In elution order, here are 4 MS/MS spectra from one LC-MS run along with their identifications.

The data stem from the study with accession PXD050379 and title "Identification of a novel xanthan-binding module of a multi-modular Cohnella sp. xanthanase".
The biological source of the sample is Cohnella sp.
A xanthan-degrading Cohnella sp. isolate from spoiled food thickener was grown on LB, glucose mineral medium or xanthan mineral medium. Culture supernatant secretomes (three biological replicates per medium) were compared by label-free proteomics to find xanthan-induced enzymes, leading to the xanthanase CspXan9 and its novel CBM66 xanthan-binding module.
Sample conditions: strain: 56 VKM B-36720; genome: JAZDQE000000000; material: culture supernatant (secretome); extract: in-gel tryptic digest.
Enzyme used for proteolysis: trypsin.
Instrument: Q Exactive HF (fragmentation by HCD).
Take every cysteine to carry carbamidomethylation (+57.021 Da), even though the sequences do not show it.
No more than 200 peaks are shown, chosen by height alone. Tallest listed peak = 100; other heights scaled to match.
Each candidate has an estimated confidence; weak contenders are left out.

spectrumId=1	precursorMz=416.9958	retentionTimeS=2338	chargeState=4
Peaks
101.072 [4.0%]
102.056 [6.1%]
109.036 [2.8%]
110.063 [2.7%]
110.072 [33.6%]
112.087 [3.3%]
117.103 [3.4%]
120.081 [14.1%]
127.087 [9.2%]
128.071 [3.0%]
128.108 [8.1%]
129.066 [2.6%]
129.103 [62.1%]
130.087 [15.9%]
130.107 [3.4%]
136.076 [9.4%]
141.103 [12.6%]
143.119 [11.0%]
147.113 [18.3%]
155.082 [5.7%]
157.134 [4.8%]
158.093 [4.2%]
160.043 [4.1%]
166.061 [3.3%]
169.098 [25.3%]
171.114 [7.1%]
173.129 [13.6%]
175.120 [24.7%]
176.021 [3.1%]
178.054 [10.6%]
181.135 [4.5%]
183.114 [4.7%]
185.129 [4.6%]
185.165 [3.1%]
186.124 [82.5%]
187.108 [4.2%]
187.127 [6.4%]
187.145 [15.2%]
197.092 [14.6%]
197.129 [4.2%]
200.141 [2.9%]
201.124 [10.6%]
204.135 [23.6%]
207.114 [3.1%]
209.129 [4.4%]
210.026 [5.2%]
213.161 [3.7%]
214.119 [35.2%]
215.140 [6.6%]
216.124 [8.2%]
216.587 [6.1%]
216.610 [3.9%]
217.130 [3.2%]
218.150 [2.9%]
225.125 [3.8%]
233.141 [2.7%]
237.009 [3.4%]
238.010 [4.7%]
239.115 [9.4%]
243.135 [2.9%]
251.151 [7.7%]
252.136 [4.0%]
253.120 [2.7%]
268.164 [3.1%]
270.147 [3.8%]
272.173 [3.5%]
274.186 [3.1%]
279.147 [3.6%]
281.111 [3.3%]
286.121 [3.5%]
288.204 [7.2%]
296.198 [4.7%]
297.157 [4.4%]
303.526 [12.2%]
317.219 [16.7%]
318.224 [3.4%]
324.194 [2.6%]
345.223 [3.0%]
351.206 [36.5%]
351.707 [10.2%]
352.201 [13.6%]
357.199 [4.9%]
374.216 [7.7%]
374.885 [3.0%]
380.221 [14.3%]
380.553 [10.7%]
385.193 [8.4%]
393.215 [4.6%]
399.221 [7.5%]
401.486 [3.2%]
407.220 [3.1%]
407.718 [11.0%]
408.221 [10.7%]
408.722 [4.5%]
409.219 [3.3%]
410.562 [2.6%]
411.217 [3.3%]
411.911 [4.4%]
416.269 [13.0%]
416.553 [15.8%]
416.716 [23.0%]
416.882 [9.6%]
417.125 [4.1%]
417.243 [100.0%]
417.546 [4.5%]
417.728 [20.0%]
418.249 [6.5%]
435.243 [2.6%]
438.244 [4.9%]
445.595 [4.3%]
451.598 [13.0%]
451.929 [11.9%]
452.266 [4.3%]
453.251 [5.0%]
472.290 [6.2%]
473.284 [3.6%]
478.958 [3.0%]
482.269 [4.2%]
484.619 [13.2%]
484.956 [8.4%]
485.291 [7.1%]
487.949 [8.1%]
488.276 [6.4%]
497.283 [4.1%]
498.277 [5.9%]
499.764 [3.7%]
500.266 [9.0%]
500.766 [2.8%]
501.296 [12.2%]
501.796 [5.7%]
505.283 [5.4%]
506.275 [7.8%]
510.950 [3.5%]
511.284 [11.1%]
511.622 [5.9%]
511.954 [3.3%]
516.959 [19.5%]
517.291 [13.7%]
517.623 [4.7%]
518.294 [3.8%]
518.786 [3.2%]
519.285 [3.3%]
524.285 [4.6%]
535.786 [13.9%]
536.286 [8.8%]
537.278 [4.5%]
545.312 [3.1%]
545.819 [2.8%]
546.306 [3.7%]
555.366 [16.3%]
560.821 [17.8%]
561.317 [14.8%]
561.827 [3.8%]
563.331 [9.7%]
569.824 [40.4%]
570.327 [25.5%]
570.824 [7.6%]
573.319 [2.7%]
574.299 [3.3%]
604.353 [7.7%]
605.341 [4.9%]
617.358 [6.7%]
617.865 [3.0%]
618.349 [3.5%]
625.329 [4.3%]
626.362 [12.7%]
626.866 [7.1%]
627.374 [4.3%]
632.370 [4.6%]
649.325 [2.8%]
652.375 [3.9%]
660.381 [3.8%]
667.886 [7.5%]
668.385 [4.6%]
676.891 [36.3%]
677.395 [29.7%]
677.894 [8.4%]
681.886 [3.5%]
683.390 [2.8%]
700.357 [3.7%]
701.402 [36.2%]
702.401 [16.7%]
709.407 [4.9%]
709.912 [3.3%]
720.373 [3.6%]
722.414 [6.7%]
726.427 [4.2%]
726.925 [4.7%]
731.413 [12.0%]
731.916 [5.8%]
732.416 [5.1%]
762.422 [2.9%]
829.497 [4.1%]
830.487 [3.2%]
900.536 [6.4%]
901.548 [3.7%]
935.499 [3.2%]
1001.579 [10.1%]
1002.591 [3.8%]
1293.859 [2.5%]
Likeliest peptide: VNVTIHTAKPGMVIGK (firm, 99%)
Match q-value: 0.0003 | From protein: Small ribosomal subunit protein uS3 (rpsC, A0ABT6T9Z9) | Precursor neutral mass: 1663.954 Da
Peak labels: 186.124 -> a2+; 129.103 -> y1-H2O+; 569.824 -> y11++; 351.206 -> y7++; 676.891 -> y13++; 701.402 -> y7+; 214.119 -> b2+; 110.072 -> imm. H; 677.395 -> y13++ M+1; 570.327 -> y11++ M+1; 204.135 -> y2+; 147.113 -> y1+; 560.821 -> y11-H2O++; 317.219 -> y3+; 702.401 -> y7+ M+1; 130.087 -> y1-NH3+; 187.145 -> internal TI-CO; 197.092 -> b2-NH3+; 380.221 -> y11+++; 173.129 -> internal VT-CO; 352.201 -> internal TIH; 484.619 -> y14+++; 451.598 -> y13+++; 626.362 -> y12++; 501.296 -> y10++; 731.413 -> b14++; 451.929 -> y13+++ M+1; 143.119 -> internal IG-CO; 380.553 -> y11+++ M+1; 201.124 -> internal VT; 351.707 -> y7++ M+1; 1001.579 -> y10+; 239.115 -> internal HT; 127.087 -> internal PG-CO; 385.193 -> internal PGMV; 484.956 -> y14+++ M+1; 677.894 -> y13++ M+2; 487.949 -> b14+++; 251.151 -> internal IH; 374.216 -> b7-H2O++; 604.353 -> y6+; 570.824 -> y11++ M+2; 667.886 -> y13-H2O++; 626.866 -> y12++ M+1; 485.291 -> y14+++ M+2; 171.114 -> internal IG; 617.358 -> y12-H2O++; 722.414 -> b14-H2O++; 215.140 -> internal TI; 187.127 -> a2+ M+1; 900.536 -> y9+; 498.277 -> internal PGMVI; 731.916 -> b14++ M+1; 501.796 -> y10++ M+1; 155.082 -> internal PG; 732.416 -> b14++ M+2; 438.244 -> internal HTAK; 183.114 -> internal VT-H2O; 726.925 -> y14++ M+1; 668.385 -> y13-H2O++ M+1; 452.266 -> y13+++ M+2; 197.129 -> internal TI-H2O; 726.427 -> y14++; 187.108 -> y2-NH3+; 829.497 -> y8+; 1002.591 -> y10+ M+1; 213.161 -> internal VI; 286.121 -> internal PGM; 318.224 -> y3+ M+1; 130.107 -> y1-H2O+ M+1; 185.165 -> internal VI-CO; 617.865 -> y12-H2O++ M+1; 200.141 -> internal AK

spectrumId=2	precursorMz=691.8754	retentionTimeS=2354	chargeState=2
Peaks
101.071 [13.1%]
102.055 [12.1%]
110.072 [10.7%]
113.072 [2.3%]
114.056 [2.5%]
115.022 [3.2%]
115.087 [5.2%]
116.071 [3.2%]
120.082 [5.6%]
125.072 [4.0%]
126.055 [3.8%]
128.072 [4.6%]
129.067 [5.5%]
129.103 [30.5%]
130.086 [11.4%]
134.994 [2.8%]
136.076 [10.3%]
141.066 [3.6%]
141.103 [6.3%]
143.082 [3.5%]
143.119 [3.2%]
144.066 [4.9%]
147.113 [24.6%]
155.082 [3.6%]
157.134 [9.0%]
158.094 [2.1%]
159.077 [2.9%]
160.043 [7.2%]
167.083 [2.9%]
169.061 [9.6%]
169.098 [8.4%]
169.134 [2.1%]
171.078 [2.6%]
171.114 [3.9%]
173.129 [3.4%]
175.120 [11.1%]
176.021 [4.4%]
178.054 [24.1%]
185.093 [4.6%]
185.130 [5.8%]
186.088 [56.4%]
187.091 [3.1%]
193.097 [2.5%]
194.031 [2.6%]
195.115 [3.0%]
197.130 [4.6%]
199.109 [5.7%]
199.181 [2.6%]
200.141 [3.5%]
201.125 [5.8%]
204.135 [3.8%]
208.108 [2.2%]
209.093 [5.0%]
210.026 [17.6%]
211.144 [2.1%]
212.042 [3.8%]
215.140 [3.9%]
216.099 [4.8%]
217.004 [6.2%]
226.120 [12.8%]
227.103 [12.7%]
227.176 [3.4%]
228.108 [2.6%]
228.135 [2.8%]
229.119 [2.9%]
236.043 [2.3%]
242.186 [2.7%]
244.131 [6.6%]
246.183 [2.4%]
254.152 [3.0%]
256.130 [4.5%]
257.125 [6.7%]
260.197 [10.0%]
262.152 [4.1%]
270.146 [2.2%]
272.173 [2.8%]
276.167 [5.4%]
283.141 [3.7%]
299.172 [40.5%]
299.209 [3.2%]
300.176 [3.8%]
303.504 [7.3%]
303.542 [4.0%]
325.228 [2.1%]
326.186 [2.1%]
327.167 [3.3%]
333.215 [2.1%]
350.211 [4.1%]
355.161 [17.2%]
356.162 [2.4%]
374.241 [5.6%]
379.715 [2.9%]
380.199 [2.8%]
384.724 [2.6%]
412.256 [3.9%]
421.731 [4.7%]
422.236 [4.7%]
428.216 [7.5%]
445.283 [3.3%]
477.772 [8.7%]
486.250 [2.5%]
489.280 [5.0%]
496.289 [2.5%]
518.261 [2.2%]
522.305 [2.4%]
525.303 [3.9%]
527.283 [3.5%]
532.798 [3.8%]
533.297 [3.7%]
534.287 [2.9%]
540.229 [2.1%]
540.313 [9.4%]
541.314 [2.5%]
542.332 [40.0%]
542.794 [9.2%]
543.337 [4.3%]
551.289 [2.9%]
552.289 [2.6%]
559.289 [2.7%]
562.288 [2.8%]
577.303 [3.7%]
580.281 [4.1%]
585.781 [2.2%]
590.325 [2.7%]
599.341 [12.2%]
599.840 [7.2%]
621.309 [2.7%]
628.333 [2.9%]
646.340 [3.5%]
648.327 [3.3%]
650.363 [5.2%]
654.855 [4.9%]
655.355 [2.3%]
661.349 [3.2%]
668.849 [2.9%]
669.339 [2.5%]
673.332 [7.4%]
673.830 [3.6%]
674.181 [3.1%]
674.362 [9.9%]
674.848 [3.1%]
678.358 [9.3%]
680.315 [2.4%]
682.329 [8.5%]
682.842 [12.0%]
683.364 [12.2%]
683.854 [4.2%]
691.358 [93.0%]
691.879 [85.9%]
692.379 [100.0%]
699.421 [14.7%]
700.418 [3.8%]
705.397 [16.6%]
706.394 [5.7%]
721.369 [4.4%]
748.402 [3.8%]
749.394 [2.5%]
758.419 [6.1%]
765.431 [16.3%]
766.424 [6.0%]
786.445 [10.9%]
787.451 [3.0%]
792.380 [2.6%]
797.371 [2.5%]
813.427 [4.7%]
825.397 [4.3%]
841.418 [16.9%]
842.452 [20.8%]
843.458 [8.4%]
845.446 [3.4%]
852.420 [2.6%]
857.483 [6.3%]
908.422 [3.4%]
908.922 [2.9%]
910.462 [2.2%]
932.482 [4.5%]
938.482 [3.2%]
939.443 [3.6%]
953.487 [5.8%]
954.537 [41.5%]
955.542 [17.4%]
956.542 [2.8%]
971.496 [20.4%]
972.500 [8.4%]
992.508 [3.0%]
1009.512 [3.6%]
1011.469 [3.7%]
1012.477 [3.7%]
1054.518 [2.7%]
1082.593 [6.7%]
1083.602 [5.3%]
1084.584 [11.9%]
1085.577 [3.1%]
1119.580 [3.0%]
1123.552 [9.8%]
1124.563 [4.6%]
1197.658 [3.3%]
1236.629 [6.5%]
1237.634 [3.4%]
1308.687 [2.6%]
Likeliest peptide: GQLIEHYPANLK (firm, 99%)
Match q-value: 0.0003 | From protein: Adenylosuccinate synthetase (purA, A0ABT6TRT8) | Precursor neutral mass: 1381.736 Da
Peak labels: 692.379 -> parent++ M+1; 691.879 -> parent++; 186.088 -> b2+; 299.172 -> b3+; 542.332 -> y5+; 129.103 -> y1-H2O+; 147.113 -> y1+; 842.452 -> y7+; 971.496 -> y8+; 841.418 -> b7+; 705.397 -> y6+; 101.071 -> imm. Q; 683.364 -> parent-NH3++; 599.341 -> y10++; 102.055 -> imm. E; 1084.584 -> y9+; 130.086 -> y1-NH3+; 110.072 -> imm. H; 136.076 -> imm. Y; 260.197 -> y2+; 1123.552 -> b10+; 169.061 -> b2-NH3+; 678.358 -> b6+; 542.794 -> y9++; 843.458 -> y7+ M+1; 972.500 -> y8+ M+1; 169.098 -> internal PA; 599.840 -> y10++ M+1; 1236.629 -> b11+; 141.103 -> internal PA-CO; 953.487 -> y8-H2O+; 706.394 -> y6+ M+1; 374.241 -> y3+; 650.363 -> a6+; 654.855 -> y11-NH3++; 421.731 -> y7++; 813.427 -> a7+; 422.236 -> y7++ M+1; 1124.563 -> b10+ M+1; 543.337 -> y5+ M+1; 412.256 -> b4+; 525.303 -> y5-NH3+; 300.176 -> b3+ M+1; 283.141 -> internal PAN; 1009.512 -> b9+; 200.141 -> internal NL-CO; 1237.634 -> b11+ M+1; 227.176 -> internal LI; 445.283 -> y4+; 1197.658 -> y10+; 938.482 -> b8+; 187.091 -> b2+ M+1; 534.287 -> y9-NH3++; 228.135 -> internal NL; 562.288 -> b10++; 590.325 -> y10-H2O++; 242.186 -> y2-H2O+; 199.181 -> internal LI-CO; 1308.687 -> y11-NH3+; 486.250 -> y8++; 655.355 -> y11-NH3++ M+1; 158.094 -> a2+

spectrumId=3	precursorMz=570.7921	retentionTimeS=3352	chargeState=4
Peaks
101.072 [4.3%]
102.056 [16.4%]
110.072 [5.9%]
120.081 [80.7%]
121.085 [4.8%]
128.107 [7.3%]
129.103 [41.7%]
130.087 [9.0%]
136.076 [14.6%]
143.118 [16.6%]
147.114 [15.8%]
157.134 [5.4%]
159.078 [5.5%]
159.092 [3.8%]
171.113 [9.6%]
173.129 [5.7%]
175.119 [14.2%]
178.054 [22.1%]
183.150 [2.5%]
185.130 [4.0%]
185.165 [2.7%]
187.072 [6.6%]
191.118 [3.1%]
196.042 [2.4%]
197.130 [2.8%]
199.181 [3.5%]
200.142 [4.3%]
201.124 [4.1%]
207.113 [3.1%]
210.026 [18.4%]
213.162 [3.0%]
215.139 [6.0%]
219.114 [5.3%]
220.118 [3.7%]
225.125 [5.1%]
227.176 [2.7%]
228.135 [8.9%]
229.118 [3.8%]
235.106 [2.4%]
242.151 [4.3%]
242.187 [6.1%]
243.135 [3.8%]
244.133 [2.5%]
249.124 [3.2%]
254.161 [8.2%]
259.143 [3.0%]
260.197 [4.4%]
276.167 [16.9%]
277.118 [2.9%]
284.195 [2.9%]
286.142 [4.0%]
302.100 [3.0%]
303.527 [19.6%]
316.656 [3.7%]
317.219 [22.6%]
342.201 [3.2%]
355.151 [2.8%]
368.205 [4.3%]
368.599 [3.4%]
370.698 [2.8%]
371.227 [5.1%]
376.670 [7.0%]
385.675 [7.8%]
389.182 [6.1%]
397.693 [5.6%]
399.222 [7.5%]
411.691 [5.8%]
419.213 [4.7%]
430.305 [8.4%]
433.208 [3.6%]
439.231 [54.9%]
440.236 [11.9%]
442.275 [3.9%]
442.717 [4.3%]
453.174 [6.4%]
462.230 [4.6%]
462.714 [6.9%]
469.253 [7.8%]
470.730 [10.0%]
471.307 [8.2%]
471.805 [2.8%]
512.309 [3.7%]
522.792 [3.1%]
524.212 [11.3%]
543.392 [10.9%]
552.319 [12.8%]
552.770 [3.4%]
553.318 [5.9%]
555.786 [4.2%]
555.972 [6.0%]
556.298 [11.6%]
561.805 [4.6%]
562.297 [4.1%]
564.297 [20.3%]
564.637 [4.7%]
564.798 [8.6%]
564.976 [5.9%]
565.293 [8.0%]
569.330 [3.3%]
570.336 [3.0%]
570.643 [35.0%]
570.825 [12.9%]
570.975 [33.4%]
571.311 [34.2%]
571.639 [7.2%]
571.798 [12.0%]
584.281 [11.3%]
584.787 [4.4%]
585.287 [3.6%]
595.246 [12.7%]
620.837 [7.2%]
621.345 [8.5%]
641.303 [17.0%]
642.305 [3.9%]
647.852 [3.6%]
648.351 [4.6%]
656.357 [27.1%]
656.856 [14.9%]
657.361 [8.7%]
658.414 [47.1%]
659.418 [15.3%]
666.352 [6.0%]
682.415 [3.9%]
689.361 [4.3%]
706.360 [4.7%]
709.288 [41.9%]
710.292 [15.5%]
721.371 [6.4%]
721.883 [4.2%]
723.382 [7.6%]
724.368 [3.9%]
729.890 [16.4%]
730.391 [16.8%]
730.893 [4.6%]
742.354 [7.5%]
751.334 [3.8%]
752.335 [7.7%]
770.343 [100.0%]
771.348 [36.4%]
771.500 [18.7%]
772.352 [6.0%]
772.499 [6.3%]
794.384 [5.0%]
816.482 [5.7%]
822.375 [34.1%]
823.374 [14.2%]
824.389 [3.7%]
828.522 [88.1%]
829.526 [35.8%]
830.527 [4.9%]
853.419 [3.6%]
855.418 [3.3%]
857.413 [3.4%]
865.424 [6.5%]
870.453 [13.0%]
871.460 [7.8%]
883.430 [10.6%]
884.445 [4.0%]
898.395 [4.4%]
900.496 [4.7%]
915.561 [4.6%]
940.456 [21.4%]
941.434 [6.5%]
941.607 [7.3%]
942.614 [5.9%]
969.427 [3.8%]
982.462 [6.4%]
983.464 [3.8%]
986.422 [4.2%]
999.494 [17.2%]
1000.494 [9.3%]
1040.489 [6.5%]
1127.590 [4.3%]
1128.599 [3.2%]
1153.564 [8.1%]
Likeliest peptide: DAEHAANLFALKEFGNIYTR (firm, 99%)
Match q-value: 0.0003 | From protein: Homocysteine synthase (KB449_21880, A0ABT6TLA0) | Precursor neutral mass: 2279.139 Da
Peak labels: 120.081 -> imm. F; 439.231 -> y3+; 709.288 -> b7+; 822.375 -> b8+; 656.357 -> y11++; 564.297 -> y9++; 999.494 -> y8+; 276.167 -> y2+; 730.391 -> y12++ M+1; 729.890 -> y12++; 102.056 -> imm. E; 710.292 -> b7+ M+1; 656.856 -> y11++ M+1; 136.076 -> imm. Y; 175.119 -> y1+; 823.374 -> b8+ M+1; 870.453 -> y7+; 552.319 -> y4+; 595.246 -> b6+; 440.236 -> y3+ M+1; 524.212 -> b5+; 1000.494 -> y8+ M+1; 657.361 -> y11++ M+2; 564.798 -> y9++ M+1; 621.345 -> y10++ M+1; 1153.564 -> b11+; 871.460 -> y7+ M+1; 723.382 -> y6+; 620.837 -> y10++; 187.072 -> b2+; 1040.489 -> b10+; 982.462 -> y8-NH3+; 721.371 -> y12-NH3++; 453.174 -> b4+; 666.352 -> y5+; 553.318 -> y4+ M+1; 110.072 -> imm. H; 411.691 -> b8++; 159.078 -> a2+; 371.227 -> internal LKE; 794.384 -> a8+; 121.085 -> imm. F M+1; 706.360 -> y6-NH3+; 648.351 -> y5-H2O+; 730.893 -> y12++ M+2; 1127.590 -> y9+; 555.786 -> y9-NH3++; 983.464 -> y8-NH3+ M+1; 647.852 -> y11-NH3++; 853.419 -> y7-NH3+; 1128.599 -> y9+ M+1; 259.143 -> y2-NH3+; 355.151 -> b7++
Likely also present: RPNTDGELGLDLIGIK (3+), giving 147.114 -> y1+; 254.161 -> b2+; 260.197 -> y2+; 317.219 -> y3+; 368.205 -> b3+; 430.305 -> y4+; 469.253 -> b4+; 543.392 -> y5+; 584.281 -> b5+; 641.303 -> b6+; 658.414 -> y6+; 770.343 -> b7+; 771.500 -> y7+; 828.522 -> y8+; 883.430 -> b8+; 940.456 -> b9+; 941.607 -> y9+

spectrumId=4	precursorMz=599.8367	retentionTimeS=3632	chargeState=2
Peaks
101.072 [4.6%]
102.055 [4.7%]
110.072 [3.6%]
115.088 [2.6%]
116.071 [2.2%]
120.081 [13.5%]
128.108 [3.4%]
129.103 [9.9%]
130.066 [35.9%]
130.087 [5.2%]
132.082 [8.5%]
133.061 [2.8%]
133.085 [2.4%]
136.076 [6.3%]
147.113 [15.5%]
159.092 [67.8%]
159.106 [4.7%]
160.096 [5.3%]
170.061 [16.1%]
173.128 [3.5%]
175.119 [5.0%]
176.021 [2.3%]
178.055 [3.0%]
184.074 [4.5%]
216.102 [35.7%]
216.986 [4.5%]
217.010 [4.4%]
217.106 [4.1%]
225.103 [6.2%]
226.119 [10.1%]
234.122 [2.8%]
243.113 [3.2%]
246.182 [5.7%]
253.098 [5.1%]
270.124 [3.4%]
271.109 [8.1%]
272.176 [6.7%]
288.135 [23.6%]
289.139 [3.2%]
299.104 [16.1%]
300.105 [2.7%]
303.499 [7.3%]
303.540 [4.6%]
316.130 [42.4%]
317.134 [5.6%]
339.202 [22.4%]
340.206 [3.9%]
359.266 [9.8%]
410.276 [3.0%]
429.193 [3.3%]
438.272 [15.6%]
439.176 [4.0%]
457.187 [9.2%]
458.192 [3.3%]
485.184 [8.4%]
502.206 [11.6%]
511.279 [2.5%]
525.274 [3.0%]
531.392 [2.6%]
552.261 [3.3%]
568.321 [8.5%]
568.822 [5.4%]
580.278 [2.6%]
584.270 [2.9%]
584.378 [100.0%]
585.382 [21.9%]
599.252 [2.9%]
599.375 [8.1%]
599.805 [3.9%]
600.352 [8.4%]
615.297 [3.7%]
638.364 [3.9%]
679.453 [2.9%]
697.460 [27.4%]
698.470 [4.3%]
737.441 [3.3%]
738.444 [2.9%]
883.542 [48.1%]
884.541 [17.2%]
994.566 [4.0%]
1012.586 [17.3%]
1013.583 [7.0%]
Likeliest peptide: WEWLPQLVK (firm, 99%)
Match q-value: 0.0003 | From protein: Gfo/Idh/MocA family oxidoreductase (KB449_25270, A0ABT6TN53) | Precursor neutral mass: 1197.659 Da
Peak labels: 584.378 -> y5+; 159.092 -> imm. W; 883.542 -> y7+; 316.130 -> b2+; 697.460 -> y6+; 288.135 -> a2+; 339.202 -> internal LPQ; 585.382 -> y5+ M+1; 1012.586 -> y8+; 884.541 -> y7+ M+1; 438.272 -> internal PQLV; 147.113 -> y1+; 502.206 -> b3+; 226.119 -> internal PQ; 129.103 -> y1-H2O+; 359.266 -> y3+; 1013.583 -> y8+ M+1; 246.182 -> y2+; 317.134 -> b2+ M+1; 160.096 -> imm. W M+1; 130.087 -> y1-NH3+; 102.055 -> imm. E; 101.072 -> imm. Q; 994.566 -> y8-H2O+; 340.206 -> internal LPQ M+1; 615.297 -> b4+; 289.139 -> a2+ M+1